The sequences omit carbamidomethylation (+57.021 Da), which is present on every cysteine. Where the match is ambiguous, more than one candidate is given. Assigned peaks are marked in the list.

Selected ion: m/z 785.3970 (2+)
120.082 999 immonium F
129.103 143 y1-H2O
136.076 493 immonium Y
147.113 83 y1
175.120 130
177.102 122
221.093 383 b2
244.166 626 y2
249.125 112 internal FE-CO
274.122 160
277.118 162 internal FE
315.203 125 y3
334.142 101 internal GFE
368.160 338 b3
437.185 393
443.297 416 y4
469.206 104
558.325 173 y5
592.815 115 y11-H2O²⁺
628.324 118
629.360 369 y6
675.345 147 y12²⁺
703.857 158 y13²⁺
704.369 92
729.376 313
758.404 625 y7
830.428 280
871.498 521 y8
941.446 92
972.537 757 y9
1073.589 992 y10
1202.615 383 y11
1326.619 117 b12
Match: YGFETTIEADKAPK [99%]
Chemical formula: C71H108N16O24
Precursor mass error: +4.6 ppm
Explained intensity: 82%
Cleavages seen: 13 of 13
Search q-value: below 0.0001

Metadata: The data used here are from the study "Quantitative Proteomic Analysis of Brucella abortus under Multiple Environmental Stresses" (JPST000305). The sample was taken from Brucella abortus. Sample conditions: strain: 104-M; material: cells. The sample was digested using trypsin. MS used: Q Exactive.